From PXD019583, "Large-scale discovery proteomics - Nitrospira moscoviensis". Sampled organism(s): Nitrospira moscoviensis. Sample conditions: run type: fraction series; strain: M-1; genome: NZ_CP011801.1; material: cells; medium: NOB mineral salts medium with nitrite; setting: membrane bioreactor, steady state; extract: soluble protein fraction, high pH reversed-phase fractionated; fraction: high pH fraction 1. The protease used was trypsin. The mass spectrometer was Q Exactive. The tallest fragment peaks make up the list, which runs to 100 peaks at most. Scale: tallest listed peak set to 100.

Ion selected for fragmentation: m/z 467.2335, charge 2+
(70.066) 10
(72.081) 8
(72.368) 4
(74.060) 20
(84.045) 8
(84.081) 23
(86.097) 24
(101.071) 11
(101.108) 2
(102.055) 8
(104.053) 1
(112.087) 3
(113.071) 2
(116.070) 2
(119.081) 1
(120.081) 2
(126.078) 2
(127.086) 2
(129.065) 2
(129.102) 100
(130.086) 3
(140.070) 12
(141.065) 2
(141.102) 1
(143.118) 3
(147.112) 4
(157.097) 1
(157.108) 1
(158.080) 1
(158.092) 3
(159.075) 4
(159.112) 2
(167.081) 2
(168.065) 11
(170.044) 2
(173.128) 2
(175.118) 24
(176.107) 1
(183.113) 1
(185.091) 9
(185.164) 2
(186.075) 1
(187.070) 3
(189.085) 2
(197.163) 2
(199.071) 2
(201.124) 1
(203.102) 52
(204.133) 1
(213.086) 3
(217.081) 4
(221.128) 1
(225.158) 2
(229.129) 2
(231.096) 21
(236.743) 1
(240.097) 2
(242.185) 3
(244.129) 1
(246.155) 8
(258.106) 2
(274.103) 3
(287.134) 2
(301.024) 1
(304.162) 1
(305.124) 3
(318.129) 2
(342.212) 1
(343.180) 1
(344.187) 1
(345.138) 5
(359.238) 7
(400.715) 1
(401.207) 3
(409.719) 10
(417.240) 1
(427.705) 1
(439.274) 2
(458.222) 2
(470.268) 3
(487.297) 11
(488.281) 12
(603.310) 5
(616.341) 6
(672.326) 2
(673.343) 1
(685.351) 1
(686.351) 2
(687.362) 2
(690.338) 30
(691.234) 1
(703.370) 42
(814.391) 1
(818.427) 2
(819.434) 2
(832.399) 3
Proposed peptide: TESEQLAR
ID confidence: 0.99
Mods: none
Molecular formula: C37H64N12O16
Monoisotopic mass: 932.4563 Da
Explained intensity: 44%
Bonds covered: 6 of 7
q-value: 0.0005
From protein: Formate dehydrogenase, alpha subunit (fdsA, A0A0K2GHV6)
Protein positions: 73-80
Protein's organism: Nitrospira moscoviensis
Observed mass: 932.452 Da
Residues the ladder does not order: T1-E2
Labelled peaks: 203.102 = a2, 703.370 = y6, 86.097 = imm(L/I), 175.118 = y1, 231.096 = b2, 74.060 = a1, 101.071 = imm(Q), 487.297 = y4, 102.055 = imm(E), 246.155 = y2, 84.045 = imm(E-H2O), 359.238 = y3, 616.341 = y5, 345.138 = internal-SEQ, 112.087 = imm(R-NH3), 158.092 = y1-NH3, 213.086 = b2-H2O, 470.268 = y4-NH3, 229.129 = y2-NH3, 458.222 = internal-SEQL, 318.129 = b3, 157.108 = y1-H2O, 342.212 = y3-NH3, 343.180 = y6-H2O(2+)